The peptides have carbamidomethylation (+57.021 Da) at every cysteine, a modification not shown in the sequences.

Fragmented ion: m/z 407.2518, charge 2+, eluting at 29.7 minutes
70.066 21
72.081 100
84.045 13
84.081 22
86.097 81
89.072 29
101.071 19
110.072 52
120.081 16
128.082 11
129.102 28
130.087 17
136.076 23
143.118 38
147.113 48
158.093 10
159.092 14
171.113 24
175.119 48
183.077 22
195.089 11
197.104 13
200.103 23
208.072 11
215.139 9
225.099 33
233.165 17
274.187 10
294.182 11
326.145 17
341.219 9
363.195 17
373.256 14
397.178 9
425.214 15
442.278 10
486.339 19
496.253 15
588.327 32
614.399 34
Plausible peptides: {"AQQIVVR": "98%"}
PTMs: none | Molecular formula: C35H64N12O10 | Theoretical neutral mass: 812.4868 Da | Error: +2.7 ppm | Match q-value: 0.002 | From protein: BZIP domain-containing protein (gei-4, H2L0F6) | Residues: 337-343 | Measured neutral mass: 812.489 Da | Order not fixed by the main ion series: A1-Q2
What each peak is: 175.119 y1, 274.187 y2, 373.256 y3, 486.339 y4, 614.399 y5, 200.103 b2, 158.093 y1-NH3, 183.077 b2-NH3, 341.219 internal QIV, 72.081 imm(V), 84.045 imm(Q-NH3), 86.097 imm(L/I), 101.071 imm(Q)

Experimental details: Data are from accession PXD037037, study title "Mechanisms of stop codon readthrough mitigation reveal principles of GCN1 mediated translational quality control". The study covers Caenorhabditis elegans and Homo sapiens. Cleavage enzyme: trypsin. The mass spectrometer used was Q Exactive HF, with HCD as the fragmentation method.